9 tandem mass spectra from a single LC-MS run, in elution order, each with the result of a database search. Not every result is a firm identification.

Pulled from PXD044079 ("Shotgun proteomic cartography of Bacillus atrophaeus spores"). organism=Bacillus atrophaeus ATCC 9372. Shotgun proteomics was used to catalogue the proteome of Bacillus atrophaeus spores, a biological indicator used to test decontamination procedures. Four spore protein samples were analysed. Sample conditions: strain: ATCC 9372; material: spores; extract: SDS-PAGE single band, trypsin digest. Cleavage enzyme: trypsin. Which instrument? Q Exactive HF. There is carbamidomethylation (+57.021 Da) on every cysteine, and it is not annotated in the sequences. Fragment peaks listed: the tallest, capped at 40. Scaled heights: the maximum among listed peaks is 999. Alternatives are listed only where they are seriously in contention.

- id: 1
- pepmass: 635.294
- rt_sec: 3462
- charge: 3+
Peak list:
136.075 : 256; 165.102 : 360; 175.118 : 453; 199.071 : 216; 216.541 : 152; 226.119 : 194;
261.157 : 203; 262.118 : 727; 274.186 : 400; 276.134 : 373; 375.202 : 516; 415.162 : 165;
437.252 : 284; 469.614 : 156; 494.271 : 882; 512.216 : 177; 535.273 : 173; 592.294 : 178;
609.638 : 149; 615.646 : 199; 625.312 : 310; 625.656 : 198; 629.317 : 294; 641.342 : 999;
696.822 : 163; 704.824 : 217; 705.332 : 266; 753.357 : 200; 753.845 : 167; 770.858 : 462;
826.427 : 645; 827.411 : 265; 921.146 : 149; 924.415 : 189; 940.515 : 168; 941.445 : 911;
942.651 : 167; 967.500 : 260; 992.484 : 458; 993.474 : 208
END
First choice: ESFNQDNKN(deam)GQFGYVR
Certainty: good, 90%
Lower-ranked matches: ESFNQDNKNGQ(deam)FGYVR (speculative, 5%)
Same sequence; the site is what is uncertain.
Theoretical neutral mass: 1902.8497 Da; Residues the ladder does not order: E1-F3, N4-D6, N9-Q11
Peak labels (top candidate):
imm Y 136.08
y1 175.12
b2-H2O 199.07
internal FN 262.12
y2 274.19
internal QF 276.13
y3 437.25
y4 494.27
y9 2+ 535.27
y10 2+ 592.29
y5 641.34
y13 2+ 770.86
y8-NH3 924.42
y8 941.45

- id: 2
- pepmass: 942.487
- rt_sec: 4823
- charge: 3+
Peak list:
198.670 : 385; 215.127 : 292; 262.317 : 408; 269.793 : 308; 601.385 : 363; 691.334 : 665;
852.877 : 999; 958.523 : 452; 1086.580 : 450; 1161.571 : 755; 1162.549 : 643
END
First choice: GLQNSDHPNVVYGVGTVQEEVGLRGAK picked at isotope +2
Certainty: tentative, 60%
Lower-ranked matches: something else (tentative, 40%)
Peak labels:
y6 601.39
b13 2+ 691.33
y9 958.52
y10 1086.58
b11 1161.57

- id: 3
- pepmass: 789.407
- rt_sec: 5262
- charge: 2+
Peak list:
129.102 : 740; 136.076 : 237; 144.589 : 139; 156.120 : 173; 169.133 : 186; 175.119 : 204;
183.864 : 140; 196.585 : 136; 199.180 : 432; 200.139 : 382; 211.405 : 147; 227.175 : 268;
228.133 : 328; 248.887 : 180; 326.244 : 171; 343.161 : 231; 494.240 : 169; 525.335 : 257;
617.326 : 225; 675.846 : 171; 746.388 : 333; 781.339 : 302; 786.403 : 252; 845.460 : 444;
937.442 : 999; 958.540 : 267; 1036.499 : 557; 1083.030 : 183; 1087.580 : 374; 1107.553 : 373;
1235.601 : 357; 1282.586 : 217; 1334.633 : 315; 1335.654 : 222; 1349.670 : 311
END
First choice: NIDFEIVGMKGTPR picked at isotope +1
Certainty: good, 90%
Theoretical neutral mass: 1575.8079 Da; Residues the ladder does not order: N1-I2, G8-P13
Peak labels:
y1 175.12
a2 200.14
b2 228.13
b3 343.16
y7 746.39
y8 845.46
y9 958.54
y10 1087.58
y12 1349.67

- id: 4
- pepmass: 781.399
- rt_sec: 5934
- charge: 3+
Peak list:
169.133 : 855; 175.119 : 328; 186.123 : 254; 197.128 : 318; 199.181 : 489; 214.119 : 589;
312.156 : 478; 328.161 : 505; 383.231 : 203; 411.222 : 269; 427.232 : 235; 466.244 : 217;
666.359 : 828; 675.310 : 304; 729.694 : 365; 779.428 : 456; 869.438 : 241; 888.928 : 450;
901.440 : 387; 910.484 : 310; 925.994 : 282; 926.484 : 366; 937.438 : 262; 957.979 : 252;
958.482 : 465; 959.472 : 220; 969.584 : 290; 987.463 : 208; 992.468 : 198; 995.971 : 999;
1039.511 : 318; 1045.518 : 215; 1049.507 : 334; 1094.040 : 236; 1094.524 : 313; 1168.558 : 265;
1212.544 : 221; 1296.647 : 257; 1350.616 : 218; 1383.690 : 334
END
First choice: VNNVLGM(ox)TISKEEMISIYQR picked at isotope +1
Certainty: firm, 99%
Theoretical neutral mass: 2340.1818 Da; Residues the ladder does not order: V1-N2, G6-I9, S16-I17, Y18-Q19
Peak labels:
y1 175.12
a2 186.12
b2 214.12
b3 328.16
b4 427.23
y3 466.24
y5 666.36
y6 779.43
y15-CH4SO 2+ 869.44
y15 2+ 901.44
y7 910.48
y16 2+ 957.98
y16 2+ iso1 958.48
y8 1039.51
b10 1045.52
y9 1168.56
y10 1296.65
y11 1383.69

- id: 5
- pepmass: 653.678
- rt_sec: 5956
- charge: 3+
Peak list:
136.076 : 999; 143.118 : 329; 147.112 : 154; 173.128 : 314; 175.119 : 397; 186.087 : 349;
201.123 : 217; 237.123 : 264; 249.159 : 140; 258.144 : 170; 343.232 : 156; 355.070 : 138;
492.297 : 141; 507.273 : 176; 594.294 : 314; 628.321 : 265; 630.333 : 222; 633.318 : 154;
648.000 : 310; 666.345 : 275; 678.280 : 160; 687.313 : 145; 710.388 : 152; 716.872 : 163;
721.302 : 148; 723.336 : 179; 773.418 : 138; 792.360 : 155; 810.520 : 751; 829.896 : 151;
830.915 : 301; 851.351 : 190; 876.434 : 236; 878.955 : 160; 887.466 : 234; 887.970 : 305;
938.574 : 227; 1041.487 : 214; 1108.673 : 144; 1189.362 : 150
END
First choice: none found

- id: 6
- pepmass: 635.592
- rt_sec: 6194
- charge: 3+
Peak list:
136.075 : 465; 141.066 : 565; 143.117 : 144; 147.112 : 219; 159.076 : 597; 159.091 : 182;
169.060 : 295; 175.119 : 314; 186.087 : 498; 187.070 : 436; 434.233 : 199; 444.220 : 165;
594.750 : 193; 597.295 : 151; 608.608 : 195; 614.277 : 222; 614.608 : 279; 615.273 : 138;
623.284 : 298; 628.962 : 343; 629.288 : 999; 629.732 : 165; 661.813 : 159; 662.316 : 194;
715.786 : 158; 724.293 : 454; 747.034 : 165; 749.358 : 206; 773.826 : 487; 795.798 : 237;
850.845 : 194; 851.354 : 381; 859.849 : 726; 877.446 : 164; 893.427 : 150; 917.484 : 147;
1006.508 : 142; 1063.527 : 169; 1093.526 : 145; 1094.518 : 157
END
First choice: GEGDVSGDFEGQLDQWK + a calcium ion in place of two protons (+37.947 Da) (site open)
Certainty: speculative, 25%
Lower-ranked matches: something else (fair, 75%)
Peak labels:
y1 147.11
a2 159.08
imm W 159.09
b2-H2O 169.06
b2 187.07
y3-NH3 444.22
y9 2+ 594.75
y12 2+ 724.29
y13 2+ 773.83
y15-H2O 2+ 850.85
y15-H2O 2+ iso1 851.35
y15 2+ 859.85

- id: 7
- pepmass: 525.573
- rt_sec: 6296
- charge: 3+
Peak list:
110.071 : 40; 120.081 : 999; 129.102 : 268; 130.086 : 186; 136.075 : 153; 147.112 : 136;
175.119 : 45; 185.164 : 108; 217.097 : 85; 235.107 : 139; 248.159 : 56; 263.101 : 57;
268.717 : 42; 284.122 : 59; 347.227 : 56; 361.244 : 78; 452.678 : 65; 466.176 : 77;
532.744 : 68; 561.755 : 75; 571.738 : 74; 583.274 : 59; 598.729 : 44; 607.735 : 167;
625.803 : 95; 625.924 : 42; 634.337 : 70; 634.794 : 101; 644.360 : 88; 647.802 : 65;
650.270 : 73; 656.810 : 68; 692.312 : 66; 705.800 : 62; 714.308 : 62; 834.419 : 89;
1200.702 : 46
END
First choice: FDFTPVGEPADLTK with a calcium ion in place of two protons (+37.947 Da) (unlocalised)
Certainty: good, 90%
Peak labels:
imm F 120.08
y1-H2O 129.10
y1-NH3 130.09
y1 147.11
a2 235.11
y2 248.16
b2 263.10
internal PAD 284.12
y3 361.24
y10 2+ 532.74
y11 2+ 583.27
y6 644.36
y12-H2O 2+ 647.80
y12 2+ 656.81
y13-NH3 2+ 705.80
y13 2+ 714.31

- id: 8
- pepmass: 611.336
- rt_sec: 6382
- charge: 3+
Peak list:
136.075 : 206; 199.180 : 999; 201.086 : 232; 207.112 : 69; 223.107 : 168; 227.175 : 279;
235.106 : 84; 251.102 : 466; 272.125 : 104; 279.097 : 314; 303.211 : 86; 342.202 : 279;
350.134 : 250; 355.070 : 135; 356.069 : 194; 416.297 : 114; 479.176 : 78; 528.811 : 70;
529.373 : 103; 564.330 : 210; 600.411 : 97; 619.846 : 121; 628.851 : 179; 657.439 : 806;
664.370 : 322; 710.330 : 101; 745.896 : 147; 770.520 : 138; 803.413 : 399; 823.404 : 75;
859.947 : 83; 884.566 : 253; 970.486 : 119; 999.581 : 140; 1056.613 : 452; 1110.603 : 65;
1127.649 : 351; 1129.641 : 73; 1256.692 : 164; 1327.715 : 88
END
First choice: unknown

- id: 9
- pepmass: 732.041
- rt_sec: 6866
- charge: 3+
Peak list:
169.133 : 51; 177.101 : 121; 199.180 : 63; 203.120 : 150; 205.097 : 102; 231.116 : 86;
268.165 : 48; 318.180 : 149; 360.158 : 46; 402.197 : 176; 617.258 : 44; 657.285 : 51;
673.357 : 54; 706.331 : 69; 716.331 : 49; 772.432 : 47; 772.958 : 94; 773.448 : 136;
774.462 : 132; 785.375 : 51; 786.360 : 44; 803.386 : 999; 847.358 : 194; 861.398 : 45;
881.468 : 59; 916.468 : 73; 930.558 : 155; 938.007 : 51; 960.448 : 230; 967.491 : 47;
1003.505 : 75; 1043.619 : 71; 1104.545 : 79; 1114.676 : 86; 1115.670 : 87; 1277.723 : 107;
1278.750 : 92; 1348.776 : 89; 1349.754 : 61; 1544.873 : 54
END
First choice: M(ox)VELCDVILTSLPSSNAAEK picked at isotope +1
Certainty: good, 90%
Theoretical neutral mass: 2192.0705 Da; Residues the ladder does not order: M1-L9, S14-K20
Peak labels:
y8 2+ 402.20
y7 706.33
y8-H2O 785.38
y8-NH3 786.36
y8 803.39
y9 916.47
y10 1003.51
y11 1104.55